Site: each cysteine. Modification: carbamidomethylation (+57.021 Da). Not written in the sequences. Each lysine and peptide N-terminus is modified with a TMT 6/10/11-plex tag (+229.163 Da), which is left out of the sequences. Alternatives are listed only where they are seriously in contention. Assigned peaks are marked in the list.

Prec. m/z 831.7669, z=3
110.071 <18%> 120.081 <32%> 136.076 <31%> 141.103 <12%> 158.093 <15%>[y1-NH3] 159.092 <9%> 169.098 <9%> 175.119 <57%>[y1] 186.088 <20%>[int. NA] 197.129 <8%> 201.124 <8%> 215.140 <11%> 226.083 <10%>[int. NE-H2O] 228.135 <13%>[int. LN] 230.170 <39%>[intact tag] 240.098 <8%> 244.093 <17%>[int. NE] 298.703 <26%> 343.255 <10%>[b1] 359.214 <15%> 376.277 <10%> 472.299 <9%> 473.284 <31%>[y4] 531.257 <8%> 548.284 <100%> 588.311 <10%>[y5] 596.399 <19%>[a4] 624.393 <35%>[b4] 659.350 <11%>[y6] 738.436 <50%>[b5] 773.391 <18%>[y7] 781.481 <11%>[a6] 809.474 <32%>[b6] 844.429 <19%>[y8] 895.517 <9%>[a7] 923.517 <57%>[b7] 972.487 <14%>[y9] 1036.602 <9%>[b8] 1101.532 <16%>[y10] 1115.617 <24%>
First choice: ID[-18.0106]ALNANINELEQANADLNAR (85%) or anything else (15%)
Modified residues: dehydration on D2; Formula: C102[13C]4H174N31[15N]O37; Theoretical neutral mass: 2492.2822 Da; Precursor error: -1.3 ppm; Bonds covered: 14 of 20; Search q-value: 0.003

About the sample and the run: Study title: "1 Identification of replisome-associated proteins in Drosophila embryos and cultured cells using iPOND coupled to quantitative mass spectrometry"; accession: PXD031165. Organism(s): Drosophila melanogaster. The proteins had been digested by trypsin. Frag. method: HCD.